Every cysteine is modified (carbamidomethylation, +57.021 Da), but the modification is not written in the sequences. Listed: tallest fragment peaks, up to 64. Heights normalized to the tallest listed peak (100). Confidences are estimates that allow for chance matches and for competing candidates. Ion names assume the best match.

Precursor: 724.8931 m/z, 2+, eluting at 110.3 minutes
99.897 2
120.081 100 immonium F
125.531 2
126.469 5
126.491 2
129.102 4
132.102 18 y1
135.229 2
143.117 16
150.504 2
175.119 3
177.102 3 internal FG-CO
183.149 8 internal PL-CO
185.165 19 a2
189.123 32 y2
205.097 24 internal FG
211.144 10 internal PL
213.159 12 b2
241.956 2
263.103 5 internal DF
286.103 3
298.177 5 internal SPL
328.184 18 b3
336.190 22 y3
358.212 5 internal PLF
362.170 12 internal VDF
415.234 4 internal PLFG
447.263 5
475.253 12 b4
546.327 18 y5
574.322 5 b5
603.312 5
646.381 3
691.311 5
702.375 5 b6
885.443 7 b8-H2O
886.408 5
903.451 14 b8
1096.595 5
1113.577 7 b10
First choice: LVDFVQNSPLFGL
Confidence in the match: 99%
Molecular formula: C69H105N15O19 | Calculated mass: 1447.7711 Da | Precursor mass error: +0.4 ppm | Matched intensity: 83% | Organism: Sordaria macrospora | Observed mass: 1447.772 Da | Order not shown by the fragments: L1-V2, N7-S8, P9-L10

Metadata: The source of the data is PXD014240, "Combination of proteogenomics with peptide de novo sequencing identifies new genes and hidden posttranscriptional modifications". Source organism: Sordaria macrospora. The sample: strain: R19027 (wild type); genotype: wild type; genome: PRJNA391581; material: mycelium; time: 7 days; medium: BMM liquid medium; method: trypsin digestion, pH 8. Cleavage enzyme: trypsin.